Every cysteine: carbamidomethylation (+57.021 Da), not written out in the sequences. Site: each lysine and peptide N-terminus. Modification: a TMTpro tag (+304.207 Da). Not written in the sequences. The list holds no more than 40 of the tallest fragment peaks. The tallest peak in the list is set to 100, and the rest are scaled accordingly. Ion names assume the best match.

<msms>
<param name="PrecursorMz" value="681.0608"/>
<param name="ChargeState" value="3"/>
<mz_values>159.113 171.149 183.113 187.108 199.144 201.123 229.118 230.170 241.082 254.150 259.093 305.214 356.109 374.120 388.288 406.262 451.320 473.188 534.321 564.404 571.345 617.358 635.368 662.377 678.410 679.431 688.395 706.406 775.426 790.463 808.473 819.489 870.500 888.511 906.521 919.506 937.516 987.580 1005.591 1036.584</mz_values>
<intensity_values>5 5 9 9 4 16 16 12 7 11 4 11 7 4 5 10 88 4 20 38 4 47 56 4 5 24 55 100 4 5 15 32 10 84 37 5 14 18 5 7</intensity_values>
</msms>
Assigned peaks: {"y1 +K": 451.32, "y2 +L": 564.40, "y3 +D": 679.43, "y4 +E": 808.47, "y5 +E": 937.52, "y6 +V": 1036.58, "b1 +T": 406.26, "b2 +Q": 534.32, "b3 +T": 635.37, "b4 +A": 706.41, "b5 +I": 819.49, "b6 +S": 906.52, "b7 +V": 1005.59, "y4-18": 790.46, "y5-18": 919.51, "b3-18": 617.36, "b4-18": 688.40, "b6-18": 888.51, "b7-18": 987.58, "a4": 678.41, "SV-28 internal": 159.11, "VV-28 internal": 171.15, "IS-18 internal": 183.11, "SV internal": 187.11, "VV internal": 199.14, "IS internal": 201.12, "VE internal": 229.12, "EE-18 internal": 241.08, "EE internal": 259.09, "EED-18 internal": 356.11, "EED internal": 374.12, "VEED internal": 473.19, "intact tag": 305.21}
Best match: TQTAISVVEEDLK [confident, 99%]
Elemental formula: C77[13C]14H155N17[15N]4O30 | Precursor mass error: +0.3 ppm | Backbone bonds with an ion: 12 of 12 | From protein: Transport and Golgi organization protein 1 homolog (MIA3, Q5JRA6) | Position in protein: 1460-1472 | Organism: Homo sapiens | Measured neutral mass: 2040.161 Da

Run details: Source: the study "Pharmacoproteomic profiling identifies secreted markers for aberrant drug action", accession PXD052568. The material is from Homo sapiens. The study profiled the effects of 46 drugs and 8 tool compounds with different levels of liver-injury concern on the secretome of HepaRG hepatocyte-like cells, using TMT-based proteomics. Intracellular thermal proteome profiling was used to link dysregulated mechanisms to extracellular markers. Protein digestion was performed with trypsin.